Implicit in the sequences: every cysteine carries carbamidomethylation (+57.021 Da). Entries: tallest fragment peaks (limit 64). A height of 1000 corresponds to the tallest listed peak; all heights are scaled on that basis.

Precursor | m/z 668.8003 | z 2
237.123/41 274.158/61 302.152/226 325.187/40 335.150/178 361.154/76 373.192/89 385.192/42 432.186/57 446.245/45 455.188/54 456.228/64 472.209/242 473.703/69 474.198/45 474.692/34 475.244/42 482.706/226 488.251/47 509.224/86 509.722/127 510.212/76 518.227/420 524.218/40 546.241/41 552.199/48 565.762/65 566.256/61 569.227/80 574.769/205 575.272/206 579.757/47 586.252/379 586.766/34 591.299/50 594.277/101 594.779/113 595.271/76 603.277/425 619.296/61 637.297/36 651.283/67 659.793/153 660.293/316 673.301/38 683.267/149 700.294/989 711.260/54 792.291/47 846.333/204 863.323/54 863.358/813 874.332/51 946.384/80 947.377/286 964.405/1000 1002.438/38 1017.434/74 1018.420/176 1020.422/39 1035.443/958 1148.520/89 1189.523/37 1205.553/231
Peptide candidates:
  MGIATYNNHCR - 0.99
Modifications: only the fixed ones; Molecular formula: C54H85N19O17S2; Calculated monoisotopic mass: 1335.5812 Da; Error: +3.6 ppm; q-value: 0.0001; Precursor neutral mass: 1335.586 Da
Matched peaks:
a3: 274.158
b3: 302.152
y2: 335.150
b4: 373.192
y6^2: 432.186
y3-17: 455.188
b5-18: 456.228
y3: 472.209
y7-18^2: 473.703
y7-17^2: 474.198
y7^2: 482.706
y8-18^2: 509.224
y8^2: 518.227
y9-18^2: 565.762
y9-17^2: 566.256
y4-17: 569.227
y9^2: 574.769
y9^2+i: 575.272
y4: 586.252
y10-18^2: 594.277
y10-18^2+i: 594.779
y10^2: 603.277
b6-18: 619.296
b6: 637.297
prec-18^2: 659.793
prec-17^2: 660.293
y5-17: 683.267
y5: 700.294
y6-17: 846.333
y6: 863.358
y7-18: 946.384
y7-17: 947.377
y7: 964.405
b9: 1002.438
y8-18: 1017.434
y8-17: 1018.420
y8: 1035.443
y9: 1148.520
y10: 1205.553

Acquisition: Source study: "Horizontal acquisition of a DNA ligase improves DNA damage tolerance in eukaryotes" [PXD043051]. Material from Adineta vaga was analysed. Sample details: material: whole animal soluble protein extract. Enzymatic digestion was performed using trypsin. For these measurements the instrument was timsTOF Pro.